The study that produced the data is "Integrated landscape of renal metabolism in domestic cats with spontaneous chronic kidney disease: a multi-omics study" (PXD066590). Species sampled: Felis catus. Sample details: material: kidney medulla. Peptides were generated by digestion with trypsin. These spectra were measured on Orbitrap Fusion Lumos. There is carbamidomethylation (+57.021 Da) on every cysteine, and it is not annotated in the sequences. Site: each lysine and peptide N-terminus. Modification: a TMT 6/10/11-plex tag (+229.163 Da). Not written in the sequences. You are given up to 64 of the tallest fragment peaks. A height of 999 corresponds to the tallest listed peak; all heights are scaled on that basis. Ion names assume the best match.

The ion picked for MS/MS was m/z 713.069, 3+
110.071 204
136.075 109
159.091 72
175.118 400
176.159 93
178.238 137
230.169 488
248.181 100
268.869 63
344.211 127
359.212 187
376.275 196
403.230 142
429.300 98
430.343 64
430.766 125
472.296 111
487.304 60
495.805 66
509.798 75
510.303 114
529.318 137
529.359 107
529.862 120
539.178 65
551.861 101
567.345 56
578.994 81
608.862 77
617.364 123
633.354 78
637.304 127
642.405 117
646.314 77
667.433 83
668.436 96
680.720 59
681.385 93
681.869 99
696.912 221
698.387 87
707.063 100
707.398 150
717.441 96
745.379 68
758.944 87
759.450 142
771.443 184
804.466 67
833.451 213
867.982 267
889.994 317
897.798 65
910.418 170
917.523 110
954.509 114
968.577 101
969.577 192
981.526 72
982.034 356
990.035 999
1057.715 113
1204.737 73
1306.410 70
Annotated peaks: 136.075 immonium Y | 175.118 y1 | 230.169 cleaved tag | 359.212 b1 | 403.230 y3 | 472.296 b2 | 529.318 b3 | 633.354 y8^2+ | 642.405 b4 | 646.314 y5 | 696.912 b8^2+ | 707.063 precursor-18^3+ | 707.398 precursor-18^3+ 13C | 745.379 y6 | 771.443 b5 | 833.451 y12^2+ | 867.982 b11^2+ | 889.994 y13^2+ | 917.523 b12^2+ | 982.034 b13^2+
Top hit: ELGLETYKVNEVER - confident, 99%
Formula: C89[13C]8H159N21[15N]2O30 | Matched intensity: 42% | Backbone bonds with an ion: 11 of 13 | Organism: Felis catus | Measured neutral mass: 2136.185 Da